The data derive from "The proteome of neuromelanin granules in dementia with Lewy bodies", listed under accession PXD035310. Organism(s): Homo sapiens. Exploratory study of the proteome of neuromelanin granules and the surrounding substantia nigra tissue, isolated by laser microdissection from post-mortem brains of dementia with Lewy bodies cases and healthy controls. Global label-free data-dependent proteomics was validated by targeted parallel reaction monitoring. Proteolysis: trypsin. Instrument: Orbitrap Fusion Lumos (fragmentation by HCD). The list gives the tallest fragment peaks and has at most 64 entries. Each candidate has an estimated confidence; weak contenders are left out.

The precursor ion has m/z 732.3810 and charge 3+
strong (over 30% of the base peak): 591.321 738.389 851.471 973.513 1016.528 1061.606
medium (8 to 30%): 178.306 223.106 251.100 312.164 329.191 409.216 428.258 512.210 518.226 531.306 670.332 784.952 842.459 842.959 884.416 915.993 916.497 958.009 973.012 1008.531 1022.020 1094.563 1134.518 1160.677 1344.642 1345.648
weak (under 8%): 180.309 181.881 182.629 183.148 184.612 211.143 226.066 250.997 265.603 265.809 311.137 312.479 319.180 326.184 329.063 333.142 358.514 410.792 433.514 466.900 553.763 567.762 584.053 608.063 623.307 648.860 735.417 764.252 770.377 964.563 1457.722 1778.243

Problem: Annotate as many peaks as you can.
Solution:
ion	m/z
y3 +PGR	329.191
y4 +V	428.258
y5 +Y	591.321
y6 +F	738.389
y7 +I	851.471
y8 +L	964.563
y9 +P	1061.606
y9^2	531.306
y10 +V	1160.677
y13^2 +ATH	735.417
y14^2 +V	784.952
y15^2 +D	842.459
y16^2 +F	915.993
y17^2 +N	973.012
y18^2 +S	1016.528
b2 +YS	251.100
b4 +NF	512.210
b9^2	518.226
b10 +V	1134.518
b10^2	567.762
b12 +PL	1344.642
b13 +I	1457.722
y3-17	312.164
a2	223.106
int(PL-28)	183.148
int(PL)	211.143
int(FY)	311.137
int(VATH)	409.216
y15^2 isotope	842.959
y16^2 isotope	916.497
y17^2 isotope	973.513
b12 isotope	1345.648

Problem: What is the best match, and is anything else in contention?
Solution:
- YSNFDVATHVPLIFYVPGR (prob. 99%)